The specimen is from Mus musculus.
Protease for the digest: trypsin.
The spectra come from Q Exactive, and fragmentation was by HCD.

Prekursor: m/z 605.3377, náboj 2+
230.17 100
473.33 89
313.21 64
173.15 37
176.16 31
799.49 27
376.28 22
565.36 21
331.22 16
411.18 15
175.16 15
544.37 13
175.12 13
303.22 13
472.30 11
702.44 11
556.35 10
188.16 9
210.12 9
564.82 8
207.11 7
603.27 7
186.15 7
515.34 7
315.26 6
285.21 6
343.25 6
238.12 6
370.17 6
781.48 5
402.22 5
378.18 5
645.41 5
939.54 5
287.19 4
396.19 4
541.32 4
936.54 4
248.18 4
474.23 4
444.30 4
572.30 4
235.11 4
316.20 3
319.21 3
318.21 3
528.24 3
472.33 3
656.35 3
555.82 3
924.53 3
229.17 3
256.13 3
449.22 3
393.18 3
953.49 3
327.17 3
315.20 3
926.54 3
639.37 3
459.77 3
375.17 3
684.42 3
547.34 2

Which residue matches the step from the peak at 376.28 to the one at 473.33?
That is a gap of 97.05, so it matches proline (P) (residue mass 97.05).

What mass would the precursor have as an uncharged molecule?
Mass (neutral) 1208.661 Da, computed as (m/z − 1.00728) × 2.

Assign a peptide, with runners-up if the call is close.
[+229.1629]-T[+79.9663]PGTAPK[+229.1629]
Match probability: 0.99

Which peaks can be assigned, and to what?
mz,ion
230.17,tag ion
238.12,int PGT-H2O
256.13,int PGT
327.17,int PGTA
376.28,y1
411.18,b1
473.33,y2
544.37,y3
556.35,parent-H3PO4²⁺
639.37,b5-H3PO4
645.41,y4
684.42,y5-H2O
702.44,y5
781.48,y6-H2O
799.49,y6

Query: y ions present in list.
y1, y2, y3, y4, y5 and y6.

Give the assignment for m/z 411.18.
m/z 411.18 is due to b1, that is, the first residue (T), charge 1+.